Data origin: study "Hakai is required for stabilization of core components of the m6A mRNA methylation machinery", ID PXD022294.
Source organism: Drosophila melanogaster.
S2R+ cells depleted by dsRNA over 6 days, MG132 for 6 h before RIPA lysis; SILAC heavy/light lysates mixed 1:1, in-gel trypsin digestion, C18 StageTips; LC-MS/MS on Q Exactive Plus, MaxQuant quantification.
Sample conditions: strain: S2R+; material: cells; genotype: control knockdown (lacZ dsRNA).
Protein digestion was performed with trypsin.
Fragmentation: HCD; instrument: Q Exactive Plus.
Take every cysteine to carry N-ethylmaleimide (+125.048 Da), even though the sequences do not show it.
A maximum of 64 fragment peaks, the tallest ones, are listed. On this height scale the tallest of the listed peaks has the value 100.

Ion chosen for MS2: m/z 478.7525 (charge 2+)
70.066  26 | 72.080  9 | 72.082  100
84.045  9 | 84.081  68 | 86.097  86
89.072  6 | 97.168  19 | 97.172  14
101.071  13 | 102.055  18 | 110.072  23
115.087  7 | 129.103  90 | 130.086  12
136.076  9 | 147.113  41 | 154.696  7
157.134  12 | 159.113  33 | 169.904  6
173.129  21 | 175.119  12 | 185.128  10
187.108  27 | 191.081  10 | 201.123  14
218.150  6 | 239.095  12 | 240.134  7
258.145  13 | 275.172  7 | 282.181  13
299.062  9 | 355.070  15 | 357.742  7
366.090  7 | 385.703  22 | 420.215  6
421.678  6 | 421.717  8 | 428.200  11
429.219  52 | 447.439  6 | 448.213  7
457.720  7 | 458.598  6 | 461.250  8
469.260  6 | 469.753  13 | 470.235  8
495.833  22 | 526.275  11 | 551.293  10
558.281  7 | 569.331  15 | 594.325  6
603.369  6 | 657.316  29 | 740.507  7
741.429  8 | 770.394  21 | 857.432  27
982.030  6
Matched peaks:
immonium V: 72.082
immonium Q-NH3: 84.045
immonium K-NH3: 84.081
immonium L/I: 86.097
immonium Q: 101.071
immonium H: 110.072
y1-H2O: 129.103
y1-NH3: 130.086
y1: 147.113
a2: 159.113
internal SL-CO: 173.129
b2: 187.108
internal SL: 201.123
y2-NH3: 258.145
y2: 275.172
b3-H2O: 282.181
y6++: 385.703
y7-H2O++: 420.215
y7++: 429.219
precursor-H2O++: 469.753
precursor-NH3++: 470.235
y4: 526.275
y5: 657.316
y6: 770.394
y7: 857.432
Call: VSLMNHQK, 99%
PTMs: none | Precursor error: -0.5 ppm | Matched intensity: 67% | Bond coverage: 6 of 7 | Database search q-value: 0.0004